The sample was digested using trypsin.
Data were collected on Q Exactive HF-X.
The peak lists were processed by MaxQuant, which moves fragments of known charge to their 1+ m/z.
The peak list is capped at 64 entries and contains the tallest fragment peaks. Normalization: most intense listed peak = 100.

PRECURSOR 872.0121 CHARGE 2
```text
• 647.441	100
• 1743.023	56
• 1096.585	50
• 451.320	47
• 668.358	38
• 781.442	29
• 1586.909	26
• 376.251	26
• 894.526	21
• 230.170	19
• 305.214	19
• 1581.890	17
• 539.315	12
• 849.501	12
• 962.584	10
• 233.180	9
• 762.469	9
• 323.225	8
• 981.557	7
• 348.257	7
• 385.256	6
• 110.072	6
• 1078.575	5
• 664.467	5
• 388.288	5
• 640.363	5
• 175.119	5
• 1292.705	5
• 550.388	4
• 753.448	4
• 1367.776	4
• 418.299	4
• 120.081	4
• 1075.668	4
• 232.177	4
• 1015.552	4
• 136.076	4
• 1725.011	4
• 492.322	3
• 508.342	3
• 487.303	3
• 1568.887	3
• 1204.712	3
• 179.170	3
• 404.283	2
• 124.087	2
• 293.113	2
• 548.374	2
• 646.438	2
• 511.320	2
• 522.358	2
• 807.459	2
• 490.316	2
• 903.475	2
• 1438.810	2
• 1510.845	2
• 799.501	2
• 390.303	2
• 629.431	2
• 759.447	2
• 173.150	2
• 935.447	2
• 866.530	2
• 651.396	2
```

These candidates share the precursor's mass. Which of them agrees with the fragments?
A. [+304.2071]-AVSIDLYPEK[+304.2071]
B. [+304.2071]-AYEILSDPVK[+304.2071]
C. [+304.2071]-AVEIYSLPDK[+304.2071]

B, [+304.2071]-AYEILSDPVK[+304.2071]. Series b and y, matched ions: 4 for A, 17 for B and 4 for C.

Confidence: secure
Fragment matches: 451.32 = y1, 550.39 = y2, 647.44 = y3, 762.47 = y4, 849.50 = y5, 962.58 = y6, 1075.67 = y7, 1204.71 = y8, 1367.78 = y9, 376.25 = b1, 539.32 = b2, 668.36 = b3, 781.44 = b4, 894.53 = b5, 981.56 = b6, 1096.59 = b7, 1292.71 = b9, 629.43 = y3-H2O, 1078.58 = b7-H2O, 348.26 = a1, 511.32 = a2, 640.36 = a3, 753.45 = a4, 866.53 = a5, 1743.02 = prec, 293.11 = int. YE, 136.08 = Y immonium, 305.21 = cleaved tag